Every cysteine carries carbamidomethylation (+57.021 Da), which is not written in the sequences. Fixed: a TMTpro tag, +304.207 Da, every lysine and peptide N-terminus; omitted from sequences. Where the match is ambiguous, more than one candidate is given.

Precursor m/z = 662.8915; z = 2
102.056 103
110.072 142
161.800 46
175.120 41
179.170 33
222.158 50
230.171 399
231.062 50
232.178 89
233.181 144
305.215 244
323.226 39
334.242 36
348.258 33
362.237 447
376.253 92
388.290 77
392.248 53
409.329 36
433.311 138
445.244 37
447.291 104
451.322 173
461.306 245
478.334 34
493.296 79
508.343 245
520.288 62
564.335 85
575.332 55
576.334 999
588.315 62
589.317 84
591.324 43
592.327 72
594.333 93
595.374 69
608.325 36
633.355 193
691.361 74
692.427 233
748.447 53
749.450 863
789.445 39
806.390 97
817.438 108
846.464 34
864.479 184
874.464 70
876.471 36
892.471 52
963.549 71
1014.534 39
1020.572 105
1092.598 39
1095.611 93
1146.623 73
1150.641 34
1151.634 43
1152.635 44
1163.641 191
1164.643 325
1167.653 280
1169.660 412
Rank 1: AAQ(+0.98)PGSGK - very likely, 95%
Modified residues: deamidation on Q3 | Formula: C45[13C]14H99N11[15N]4O18 | Calculated mass: 1323.7644 Da | Precursor error: +3.1 ppm | Bonds covered: 6 of 7 | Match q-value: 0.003 | Taxon: Homo sapiens | Observed mass: 1323.768 Da | Residues the ladder does not order: P4-G5
Marked peaks: 576.334 [b3]; 749.450 [y5]; 508.343 [y2]; 305.215 [tag ion]; 451.322 [y1]; 433.311 [y1-H2O]; 817.438 [b6]; 447.291 [b2]; 376.253 [b1]; 874.464 [b7]; 595.374 [y3]; 789.445 [a6]; 846.464 [a7]; 348.258 [a1]

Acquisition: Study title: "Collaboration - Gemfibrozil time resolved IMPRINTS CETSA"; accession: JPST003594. The sample material stems from Homo sapiens. Conditions of this sample: strain: PC3; fraction: 8. The protease here was trypsin. Fragmentation by HCD; spectra measured on Q Exactive.